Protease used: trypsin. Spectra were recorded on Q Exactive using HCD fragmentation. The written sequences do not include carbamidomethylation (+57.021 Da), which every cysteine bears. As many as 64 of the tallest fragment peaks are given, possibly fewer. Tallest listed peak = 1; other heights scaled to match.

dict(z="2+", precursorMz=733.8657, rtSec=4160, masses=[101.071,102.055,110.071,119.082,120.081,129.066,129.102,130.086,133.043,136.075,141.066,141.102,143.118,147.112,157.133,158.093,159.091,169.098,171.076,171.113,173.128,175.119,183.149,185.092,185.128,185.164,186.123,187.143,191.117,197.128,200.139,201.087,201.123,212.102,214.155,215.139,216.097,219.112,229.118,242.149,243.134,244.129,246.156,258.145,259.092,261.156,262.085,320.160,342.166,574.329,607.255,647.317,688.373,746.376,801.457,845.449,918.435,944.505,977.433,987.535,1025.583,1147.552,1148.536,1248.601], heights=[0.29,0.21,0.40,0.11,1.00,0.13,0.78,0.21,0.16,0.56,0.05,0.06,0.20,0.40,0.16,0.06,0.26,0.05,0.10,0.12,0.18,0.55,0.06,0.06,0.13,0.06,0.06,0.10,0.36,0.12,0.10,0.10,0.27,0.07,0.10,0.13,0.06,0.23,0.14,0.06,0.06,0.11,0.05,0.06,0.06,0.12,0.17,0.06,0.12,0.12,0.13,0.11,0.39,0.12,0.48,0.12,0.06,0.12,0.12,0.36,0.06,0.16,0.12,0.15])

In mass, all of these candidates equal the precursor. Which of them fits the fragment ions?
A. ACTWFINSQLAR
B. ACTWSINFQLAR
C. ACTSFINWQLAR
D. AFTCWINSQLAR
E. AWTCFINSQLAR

Chosen: D (AFTCWINSQLAR). The b and y ions that match come to 5 for A, 2 for B, 2 for C, 8 for D and 5 for E.

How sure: secure, 99%
Peak labels: 101.071: immonium Q; 120.081: immonium F; 133.043: immonium C(cam); 158.093: y1-NH3; 159.091: immonium W; 175.119: y1; 191.117: a2; 219.112: b2; 246.156: y2; 320.160: b3; 574.329: y5; 688.373: y6; 801.457: y7; 987.535: y8